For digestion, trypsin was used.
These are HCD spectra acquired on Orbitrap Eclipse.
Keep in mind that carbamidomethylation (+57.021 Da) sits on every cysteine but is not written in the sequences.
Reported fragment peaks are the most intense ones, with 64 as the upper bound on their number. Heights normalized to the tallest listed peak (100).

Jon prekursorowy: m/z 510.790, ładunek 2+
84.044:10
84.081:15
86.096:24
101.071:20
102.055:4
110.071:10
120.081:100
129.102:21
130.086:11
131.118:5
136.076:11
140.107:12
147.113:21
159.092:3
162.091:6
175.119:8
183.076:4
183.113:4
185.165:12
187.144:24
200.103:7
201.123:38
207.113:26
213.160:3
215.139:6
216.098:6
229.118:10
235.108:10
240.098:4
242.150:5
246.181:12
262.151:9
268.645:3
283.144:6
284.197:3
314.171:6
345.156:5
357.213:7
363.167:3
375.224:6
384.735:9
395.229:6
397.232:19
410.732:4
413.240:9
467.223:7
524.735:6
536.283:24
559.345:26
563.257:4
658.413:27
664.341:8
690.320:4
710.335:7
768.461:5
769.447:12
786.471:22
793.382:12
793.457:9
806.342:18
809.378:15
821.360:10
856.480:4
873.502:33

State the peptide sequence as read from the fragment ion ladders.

The precursor has m/z 510.790 and charge 2+, which gives a neutral mass of 1019.565 Da.

y ions in order from the C-terminus, measured from water plus a proton (19.018):
y1 147.113: +128.095 = K
y2 246.181: +99.068 = V
y3 375.224: +129.043 = E
y ion 559.345: +184.121 = a gap that could be A + L/I
y ion 658.413: +99.068 = V
y ion 786.471: +128.058 = Q
y ion 873.502: +87.031 = S
Final y -> MH+: 147.07 = F

b series, N-terminal end first, starting from the mass of a proton (1.007):
b2 235.108: +234.101 = a gap that could be A + Y, or F + S, or H + P
b3 363.167: +128.059 = Q

Together the steps give FSQV[184.121]EVK, with each open stretch written as its mass.

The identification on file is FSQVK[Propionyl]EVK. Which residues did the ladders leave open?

184.121: K[Propionyl], 184.121 by calculation
Calculated mass 1019.565 Da; observed 1019.565 Da.

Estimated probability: 0.90
Matched peaks:
E-H2O immonium 84.04
K-NH3 immonium 84.08
Q immonium 101.07
E immonium 102.06
F immonium 120.08
y1-H2O+ 129.10
y1-NH3+ 130.09
y1+ 147.11
int(EV-CO) 201.12
a2+ 207.11
int(SQ) 216.10
int(EV) 229.12
b2+ 235.11
y2+ 246.18
int(VK[Propionyl]) 284.20
int(K[Propionyl]E) 314.17
b3-H2O+ 345.16
y3-H2O+ 357.21
b3+ 363.17
y3+ 375.22
y6-H2O++ 384.74
int(VK[Propionyl]E-H2O) 395.23
int(VK[Propionyl]E) 413.24
y4+ 559.35
y5+ 658.41
y6-H2O+ 768.46
y6-NH3+ 769.45
y6+ 786.47
y7-NH3+ 856.48
y7+ 873.50